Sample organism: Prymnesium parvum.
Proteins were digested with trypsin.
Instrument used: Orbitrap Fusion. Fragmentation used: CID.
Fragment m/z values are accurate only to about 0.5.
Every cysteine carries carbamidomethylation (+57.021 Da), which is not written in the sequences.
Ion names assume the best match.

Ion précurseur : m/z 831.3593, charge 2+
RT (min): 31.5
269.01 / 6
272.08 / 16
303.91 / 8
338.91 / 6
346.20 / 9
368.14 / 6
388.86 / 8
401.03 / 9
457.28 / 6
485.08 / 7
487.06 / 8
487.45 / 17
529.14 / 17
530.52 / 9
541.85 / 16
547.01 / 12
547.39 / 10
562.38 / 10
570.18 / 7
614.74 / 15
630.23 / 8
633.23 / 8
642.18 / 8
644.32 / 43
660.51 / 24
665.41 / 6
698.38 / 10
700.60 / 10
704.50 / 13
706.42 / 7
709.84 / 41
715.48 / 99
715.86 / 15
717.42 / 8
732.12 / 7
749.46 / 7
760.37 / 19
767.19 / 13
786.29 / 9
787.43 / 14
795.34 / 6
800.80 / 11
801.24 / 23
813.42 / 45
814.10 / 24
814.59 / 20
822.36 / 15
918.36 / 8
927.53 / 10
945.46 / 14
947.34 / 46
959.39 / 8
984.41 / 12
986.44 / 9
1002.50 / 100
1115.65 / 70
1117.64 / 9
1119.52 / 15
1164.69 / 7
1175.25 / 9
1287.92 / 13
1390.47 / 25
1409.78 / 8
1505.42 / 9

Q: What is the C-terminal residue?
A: That is arginine (R).

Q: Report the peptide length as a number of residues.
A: Length: 17 residues.

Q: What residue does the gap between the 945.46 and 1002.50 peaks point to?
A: That is a gap of 57.04, so it matches glycine (G) (residue mass 57.02).

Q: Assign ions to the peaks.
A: [(272.08, "y2"), (487.45, "y4"), (715.48, "y7"), (945.46, "y9"), (1002.50, "y10"), (1115.65, "y11"), (1287.92, "y13"), (644.32, "y13²⁺"), (709.84, "y14²⁺"), (547.39, "b6"), (660.51, "b7"), (717.42, "b8"), (947.34, "b10"), (1390.47, "b15"), (698.38, "y7-NH3"), (813.42, "y8-NH3"), (927.53, "y9-H2O"), (529.14, "b6-H2O"), (642.18, "b7-H2O"), (986.44, "b11-H2O"), (822.36, "parent-H2O²⁺")]

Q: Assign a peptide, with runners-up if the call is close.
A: AGDMGDLGDDGGNSKPR - 99%